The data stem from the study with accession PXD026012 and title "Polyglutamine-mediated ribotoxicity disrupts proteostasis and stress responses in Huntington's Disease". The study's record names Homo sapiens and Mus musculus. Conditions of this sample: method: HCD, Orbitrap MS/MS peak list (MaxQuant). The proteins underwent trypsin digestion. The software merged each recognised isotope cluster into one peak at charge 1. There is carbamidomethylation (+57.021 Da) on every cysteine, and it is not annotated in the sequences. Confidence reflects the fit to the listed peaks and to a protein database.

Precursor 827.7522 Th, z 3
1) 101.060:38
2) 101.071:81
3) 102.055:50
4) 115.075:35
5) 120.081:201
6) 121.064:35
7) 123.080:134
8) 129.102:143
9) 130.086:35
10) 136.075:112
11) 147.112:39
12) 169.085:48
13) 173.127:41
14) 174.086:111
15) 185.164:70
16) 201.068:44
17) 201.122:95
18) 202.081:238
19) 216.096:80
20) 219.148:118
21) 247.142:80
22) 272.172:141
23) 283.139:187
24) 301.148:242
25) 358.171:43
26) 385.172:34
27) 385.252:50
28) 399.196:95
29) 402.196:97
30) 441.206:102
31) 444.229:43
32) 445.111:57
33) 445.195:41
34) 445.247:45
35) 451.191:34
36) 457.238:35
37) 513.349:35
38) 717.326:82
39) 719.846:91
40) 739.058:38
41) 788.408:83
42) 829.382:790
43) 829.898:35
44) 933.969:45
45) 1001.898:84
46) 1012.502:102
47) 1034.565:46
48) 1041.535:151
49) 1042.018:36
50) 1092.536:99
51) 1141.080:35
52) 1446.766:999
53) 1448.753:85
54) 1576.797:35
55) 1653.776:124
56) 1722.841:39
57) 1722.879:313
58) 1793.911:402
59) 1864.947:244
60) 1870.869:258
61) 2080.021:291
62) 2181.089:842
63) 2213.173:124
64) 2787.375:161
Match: NSVTGGTAAFEPSLDYCVVKIPR
How sure: 99%
Next best: n/a
Precursor error: -0.9 ppm; Matched intensity: 58%; Bond coverage: 12 of 22; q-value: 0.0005; Protein: Multifunctional protein CAD (Cad, B2RQC6); Protein positions: 720-742; Order not fixed by the main ion series: N1-S2, G5-T7, P12-D15, Y16-V19, P22-R23
Fragment ions:
  1446.766 y12+
  2181.089 y20+
  1793.911 y15+
  1722.879 y14+
  2080.021 y19+
  1864.947 y16+
  301.148 b3+
  202.081 b2+
  120.081 immonium F
  283.139 b3-H2O+
  272.172 y2+
  136.075 immonium Y
  174.086 a2+
  441.206 b5-H2O+
  402.196 b4+
  201.122 VT internal
  788.408 y13++
  216.096 TGG internal
  385.252 y3+
  102.055 immonium E
  1034.565 y8+
  173.127 VT-CO internal
  513.349 y4+
  385.172 b4-NH3+